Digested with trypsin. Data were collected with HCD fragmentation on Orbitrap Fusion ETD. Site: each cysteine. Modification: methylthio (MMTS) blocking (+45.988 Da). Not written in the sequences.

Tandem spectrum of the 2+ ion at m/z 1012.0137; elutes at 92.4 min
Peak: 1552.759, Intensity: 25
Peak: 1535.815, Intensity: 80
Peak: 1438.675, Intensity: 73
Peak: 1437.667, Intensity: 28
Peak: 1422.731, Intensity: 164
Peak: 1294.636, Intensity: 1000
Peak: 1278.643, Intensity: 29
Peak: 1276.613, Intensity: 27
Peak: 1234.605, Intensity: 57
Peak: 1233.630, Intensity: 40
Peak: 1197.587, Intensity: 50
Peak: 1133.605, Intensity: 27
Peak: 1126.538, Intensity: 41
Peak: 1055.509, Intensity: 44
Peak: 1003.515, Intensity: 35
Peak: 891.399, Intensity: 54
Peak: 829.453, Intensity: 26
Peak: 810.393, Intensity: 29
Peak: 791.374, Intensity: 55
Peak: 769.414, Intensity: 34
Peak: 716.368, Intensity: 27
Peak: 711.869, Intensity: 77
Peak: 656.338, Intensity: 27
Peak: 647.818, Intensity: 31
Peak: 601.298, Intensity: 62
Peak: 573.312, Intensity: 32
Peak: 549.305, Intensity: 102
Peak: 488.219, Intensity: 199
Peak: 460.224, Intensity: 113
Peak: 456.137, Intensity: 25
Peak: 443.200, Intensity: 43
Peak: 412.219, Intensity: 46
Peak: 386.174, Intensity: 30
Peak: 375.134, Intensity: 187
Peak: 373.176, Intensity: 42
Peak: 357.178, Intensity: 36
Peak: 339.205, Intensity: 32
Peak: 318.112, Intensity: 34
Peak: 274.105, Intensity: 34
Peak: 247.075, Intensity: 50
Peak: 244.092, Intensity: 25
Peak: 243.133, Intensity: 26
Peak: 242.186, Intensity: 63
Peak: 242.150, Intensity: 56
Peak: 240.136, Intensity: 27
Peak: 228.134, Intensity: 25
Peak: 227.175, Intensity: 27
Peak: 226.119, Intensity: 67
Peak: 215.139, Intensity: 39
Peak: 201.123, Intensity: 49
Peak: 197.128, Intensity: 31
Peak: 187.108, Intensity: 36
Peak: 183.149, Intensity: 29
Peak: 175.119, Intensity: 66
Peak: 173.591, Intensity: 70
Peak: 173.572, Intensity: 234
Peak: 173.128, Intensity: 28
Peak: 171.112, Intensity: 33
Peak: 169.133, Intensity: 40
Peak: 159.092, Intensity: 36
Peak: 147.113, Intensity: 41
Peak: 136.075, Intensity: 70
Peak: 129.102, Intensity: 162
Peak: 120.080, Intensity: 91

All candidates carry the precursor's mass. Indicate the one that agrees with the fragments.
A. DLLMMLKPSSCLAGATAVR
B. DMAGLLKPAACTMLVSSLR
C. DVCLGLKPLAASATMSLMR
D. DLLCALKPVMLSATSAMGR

The answer is B. Ion matches (b and y): 1 for A, 14 for B, 1 for C and 1 for D.

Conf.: 99%
Peak identities:
m/z 171.112: internal GL
m/z 173.128: internal SL-CO
m/z 175.119: y1+
m/z 187.108: internal VS
m/z 201.123: internal SL
m/z 227.175: internal LL
m/z 240.136: internal PAA
m/z 242.150: internal AGL
m/z 242.186: internal LK
m/z 247.075: b2+
m/z 318.112: b3+
m/z 375.134: b4+
m/z 460.224: a5+
m/z 488.219: b5+
m/z 573.312: a6+
m/z 601.298: b6+
m/z 647.818: y12++
m/z 711.869: y13++
m/z 1003.515: precursor-NH3++
m/z 1055.509: y9+
m/z 1126.538: y10+
m/z 1197.587: y11+
m/z 1276.613: y12-H2O+
m/z 1294.636: y12+
m/z 1422.731: y13+
m/z 1535.815: y14+